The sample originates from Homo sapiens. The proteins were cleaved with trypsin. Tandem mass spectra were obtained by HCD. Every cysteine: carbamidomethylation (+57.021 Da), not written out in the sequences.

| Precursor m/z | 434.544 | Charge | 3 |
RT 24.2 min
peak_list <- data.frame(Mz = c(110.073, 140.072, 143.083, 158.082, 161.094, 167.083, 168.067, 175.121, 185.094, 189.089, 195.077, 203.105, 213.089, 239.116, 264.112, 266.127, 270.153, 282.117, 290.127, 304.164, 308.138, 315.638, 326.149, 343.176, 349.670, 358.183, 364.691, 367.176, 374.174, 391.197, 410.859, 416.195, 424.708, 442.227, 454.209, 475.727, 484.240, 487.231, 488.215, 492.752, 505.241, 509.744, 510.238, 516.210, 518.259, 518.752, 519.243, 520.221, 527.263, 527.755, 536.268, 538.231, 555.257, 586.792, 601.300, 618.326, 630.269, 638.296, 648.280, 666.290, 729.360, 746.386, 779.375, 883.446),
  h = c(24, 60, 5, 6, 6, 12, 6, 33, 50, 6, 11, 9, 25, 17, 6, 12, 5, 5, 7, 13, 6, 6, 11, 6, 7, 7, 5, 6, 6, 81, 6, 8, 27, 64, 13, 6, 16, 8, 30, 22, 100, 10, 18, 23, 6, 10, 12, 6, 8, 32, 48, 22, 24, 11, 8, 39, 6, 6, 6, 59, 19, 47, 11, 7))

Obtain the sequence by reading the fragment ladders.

The 3+ precursor ion, m/z 434.544, has neutral mass 1300.610 Da.

y ladder from the C-terminus, baseline water + proton = 19.018:
y1 175.121: +156.103 = R
y2 304.164: +129.043 = E
y3 391.197: +87.033 = S
y4 505.241: +114.044 = N
y5 618.326: +113.085 = L/I
y6 746.386: +128.060 = Q
y7 883.446: +137.060 = H
From the last y ion up to MH+: 418.17 = an unread stretch

These singly charged ions give only part of the sequence: [gap 418.17]HQLNSER. Leu and Ile weigh the same, so both are written L.

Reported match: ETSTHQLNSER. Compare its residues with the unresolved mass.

418.17 Da is ETST, whose residues add up to 418.170.
Whole peptide: calculated 1300.601 Da, measured 1300.610.

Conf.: very high, 99%
Fragment matches: 175.121 (y1) | 304.164 (y2) | 391.197 (y3) | 505.241 (y4) | 618.326 (y5) | 746.386 (y6) | 883.446 (y7) | 442.227 (y7^2+) | 492.752 (y8^2+) | 536.268 (y9^2+) | 586.792 (y10^2+) | 374.174 (y3-17) | 487.231 (y4-18) | 488.215 (y4-17) | 601.300 (y5-17) | 729.360 (y6-17) | 364.691 (y6-18^2+) | 484.240 (y8-17^2+) | 527.263 (y9-18^2+) | 527.755 (y9-17^2+) | 213.089 (b2-18) | 538.231 (b5-18) | 666.290 (b6-18) | 779.375 (b7-18) | 555.257 (b10-18^2+) | 203.105 (a2) | 161.094 (int. TS-28) | 189.089 (int. TS) | 239.116 (int. TH) | 266.127 (int. HQ) | 308.138 (int. STH-18) | 326.149 (int. STH) | 367.176 (int. THQ) | 454.209 (int. STHQ) | 110.073 (imm(H))